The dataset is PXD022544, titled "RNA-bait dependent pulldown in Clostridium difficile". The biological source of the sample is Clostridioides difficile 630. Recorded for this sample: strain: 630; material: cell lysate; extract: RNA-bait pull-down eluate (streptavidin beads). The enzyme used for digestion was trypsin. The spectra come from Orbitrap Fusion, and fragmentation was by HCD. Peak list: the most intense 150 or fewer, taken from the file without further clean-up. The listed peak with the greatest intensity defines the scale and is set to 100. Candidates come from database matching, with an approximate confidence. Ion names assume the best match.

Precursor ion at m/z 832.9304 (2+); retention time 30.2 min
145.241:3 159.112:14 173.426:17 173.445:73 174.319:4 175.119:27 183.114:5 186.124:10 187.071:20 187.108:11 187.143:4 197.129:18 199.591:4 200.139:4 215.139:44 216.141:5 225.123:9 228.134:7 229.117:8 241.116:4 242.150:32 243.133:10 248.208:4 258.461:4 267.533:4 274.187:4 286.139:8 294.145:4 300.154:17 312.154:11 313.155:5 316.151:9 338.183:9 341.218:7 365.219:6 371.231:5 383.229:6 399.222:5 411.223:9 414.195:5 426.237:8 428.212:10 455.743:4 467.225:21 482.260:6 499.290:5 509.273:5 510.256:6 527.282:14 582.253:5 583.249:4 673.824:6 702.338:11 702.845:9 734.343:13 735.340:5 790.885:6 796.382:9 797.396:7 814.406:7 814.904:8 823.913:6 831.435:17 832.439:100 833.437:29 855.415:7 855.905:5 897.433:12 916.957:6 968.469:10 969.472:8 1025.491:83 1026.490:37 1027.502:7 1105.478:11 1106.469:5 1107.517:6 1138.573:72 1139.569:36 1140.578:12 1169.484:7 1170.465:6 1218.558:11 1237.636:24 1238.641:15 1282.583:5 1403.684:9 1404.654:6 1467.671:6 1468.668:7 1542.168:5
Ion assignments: 175.119 -> y1, 338.183 -> y2, 467.225 -> y3, 582.253 -> y4, 796.382 -> y6, 897.433 -> y7, 968.469 -> y8, 1025.491 -> y9, 1138.573 -> y10, 1237.636 -> y11, 187.071 -> b2, 300.154 -> b3, 428.212 -> b4, 527.282 -> b5, 509.273 -> b5-H2O, 510.256 -> b5-NH3, 499.290 -> a5, 823.913 -> precursor-H2O++, 242.150 -> int. IGA, 341.218 -> int. IQV, 969.472 -> y8 isotope, 1026.490 -> y9 isotope, 1027.502 -> y9 2nd isotope, 1139.569 -> y10 isotope, 1140.578 -> y10 2nd isotope, 1238.641 -> y11 isotope
Rank 1: GEIQVIGATTIDEYR
Conf.: very strong, 99%
Modifications: none | Theoretical neutral mass: 1663.8417 Da | Precursor error: +2.7 ppm | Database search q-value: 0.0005 | Protein match: Class III stress response-related ATPase, AAA+ superfamily (clpC, Q18CA9) | Protein's organism: Clostridioides difficile | Neutral mass: 1663.846 Da | Order not fixed by the main ion series: G1-E2, T10-I11